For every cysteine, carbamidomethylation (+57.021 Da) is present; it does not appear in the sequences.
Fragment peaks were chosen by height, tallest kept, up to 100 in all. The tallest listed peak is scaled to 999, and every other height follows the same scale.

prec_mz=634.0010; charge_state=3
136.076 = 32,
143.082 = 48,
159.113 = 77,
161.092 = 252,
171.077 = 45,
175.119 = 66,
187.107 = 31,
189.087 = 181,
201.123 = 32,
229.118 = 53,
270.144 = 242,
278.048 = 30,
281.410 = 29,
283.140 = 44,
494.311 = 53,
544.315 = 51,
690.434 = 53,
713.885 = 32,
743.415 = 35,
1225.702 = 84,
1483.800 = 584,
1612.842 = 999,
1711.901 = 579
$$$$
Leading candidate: TSVEGNSPRSEIVQQIR
Match confidence: 90%
Modified residues: none; Cleavages seen: 7 of 16; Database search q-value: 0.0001; Protein: Uncharacterized protein (NVIE_014250, A0A060HK41); Organism: Nitrososphaera viennensis; Neutral mass: 1898.981 Da; Stretches of unproven order: T1-S2, N6-S7, P8-V13, Q14-I16
Fragment annotation: {"y14": 1612.842, "y13": 1483.800, "y15": 1711.901, "a2": 161.092, "b3-H2O": 270.144, "b2": 189.087, "y10": 1225.702, "int SV-CO": 159.113, "y1": 175.119, "int VE": 229.118, "y4": 544.315, "b2-H2O": 171.077, "int VE-CO": 201.123, "y12++": 713.885, "int SV": 187.107}

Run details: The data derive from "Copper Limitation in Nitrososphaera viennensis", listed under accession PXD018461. Sample species: Nitrososphaera viennensis EN76. Peptides were generated by digestion with trypsin. Instrument for these spectra: Q Exactive Plus. Peaks come from MaxQuant's processed lists, in which most multiply charged fragments are given as 1+.